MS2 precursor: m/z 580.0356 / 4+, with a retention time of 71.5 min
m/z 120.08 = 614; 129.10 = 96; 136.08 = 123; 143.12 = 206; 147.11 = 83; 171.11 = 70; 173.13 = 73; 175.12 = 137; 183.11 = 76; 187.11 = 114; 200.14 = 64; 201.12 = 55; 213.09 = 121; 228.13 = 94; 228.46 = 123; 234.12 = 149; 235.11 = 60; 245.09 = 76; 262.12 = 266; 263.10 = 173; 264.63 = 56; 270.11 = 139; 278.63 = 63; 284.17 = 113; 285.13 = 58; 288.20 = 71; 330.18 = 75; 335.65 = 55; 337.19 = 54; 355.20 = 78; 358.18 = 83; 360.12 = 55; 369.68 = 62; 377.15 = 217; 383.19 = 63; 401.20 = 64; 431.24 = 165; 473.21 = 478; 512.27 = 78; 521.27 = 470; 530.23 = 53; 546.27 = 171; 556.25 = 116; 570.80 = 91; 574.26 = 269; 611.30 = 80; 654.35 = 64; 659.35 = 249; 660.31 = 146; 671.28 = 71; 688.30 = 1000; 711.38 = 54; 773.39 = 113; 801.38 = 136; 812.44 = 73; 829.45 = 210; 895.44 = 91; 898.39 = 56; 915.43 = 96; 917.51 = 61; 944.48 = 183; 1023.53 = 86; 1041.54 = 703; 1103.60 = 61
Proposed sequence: RGGSDTNLNFDVPDGILDFHK [0.99]
Molecular formula: C101H153N29O34 | Calculated monoisotopic mass: 2316.1135 Da | Precursor error: -0.1 ppm | Intensity explained: 84% | Organism: Homo sapiens | Precursor neutral mass: 2316.113 Da
Interpreted peaks: 120.08 [imm F] | 129.10 [y1-H2O+] | 143.12 [internal GI-CO] | 147.11 [y1+] | 171.11 [internal GI] | 200.14 [internal NL-CO] | 213.09 [internal PD] | 228.13 [internal NL] | 234.12 [internal NF-CO] | 235.11 [internal FD-CO] | 262.12 [internal NF] | 263.10 [internal FD] | 264.63 [y4-H2O++] | 270.11 [internal PDG] | 278.63 [b6-H2O++] | 284.17 [y2+] | 285.13 [internal FH] | 330.18 [y5++] | 335.65 [b7-H2O++] | 358.18 [b4+] | 377.15 [internal NFD] | 383.19 [internal PDGI] | 401.20 [b8++] | 431.24 [y3+] | 473.21 [b5+] | 512.27 [y9-H2O++] | 521.27 [y9++] | 546.27 [y4+] | 556.25 [b6-H2O+] | 570.80 [y10++] | 574.26 [b6+] | 611.30 [internal PDGILD] | 659.35 [y5+] | 660.31 [a7+] | 671.28 [b7-NH3+] | 688.30 [b7+] | 773.39 [a8+] | 801.38 [b8+] | 812.44 [y7-NH3+] | 829.45 [y7+] | 898.39 [b9-NH3+] | 915.43 [b9+] | 944.48 [y8+] | 1023.53 [y9-H2O+] | 1041.54 [y9+]

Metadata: Biological source: Homo sapiens. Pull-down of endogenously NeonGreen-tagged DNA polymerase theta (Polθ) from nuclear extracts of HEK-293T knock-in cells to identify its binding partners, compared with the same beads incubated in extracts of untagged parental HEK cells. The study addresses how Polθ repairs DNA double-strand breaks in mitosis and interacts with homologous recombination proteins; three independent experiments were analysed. Digestion: trypsin. Instrument: Orbitrap Exploris 480; fragmentation: HCD.